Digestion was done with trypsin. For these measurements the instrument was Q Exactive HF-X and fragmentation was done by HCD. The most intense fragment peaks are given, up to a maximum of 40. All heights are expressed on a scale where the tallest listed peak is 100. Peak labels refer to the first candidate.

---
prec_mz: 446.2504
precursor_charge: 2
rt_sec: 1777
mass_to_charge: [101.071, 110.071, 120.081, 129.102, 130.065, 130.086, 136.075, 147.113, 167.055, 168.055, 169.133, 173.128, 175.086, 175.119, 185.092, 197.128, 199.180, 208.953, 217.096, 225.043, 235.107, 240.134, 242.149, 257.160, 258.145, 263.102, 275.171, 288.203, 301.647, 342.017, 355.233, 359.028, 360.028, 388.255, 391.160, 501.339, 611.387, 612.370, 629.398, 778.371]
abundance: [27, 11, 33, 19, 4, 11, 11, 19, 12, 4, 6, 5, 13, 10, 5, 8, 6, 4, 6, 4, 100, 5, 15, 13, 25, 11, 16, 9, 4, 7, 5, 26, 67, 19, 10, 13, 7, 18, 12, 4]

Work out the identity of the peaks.
y1 147.113
y2 275.171
y3 388.255
y4 501.339
y5 629.398
b2 263.102
b3 391.160
y1-H2O 129.102
y1-NH3 130.086
y2-H2O 257.160
y2-NH3 258.145
y5-NH3 612.370
a2 235.107
internal QI 242.149
internal QII 355.233
imm Q 101.071
imm F 120.081

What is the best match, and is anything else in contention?
DFQIIQK (confident, 99%)

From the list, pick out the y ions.
y1, y2, y3, y4 and y5.

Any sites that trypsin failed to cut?
None present.

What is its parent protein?
MGC85345 protein (serpina3k.L, Q66KX6), residues 161 to 167; number of other genes with the same peptide: 1.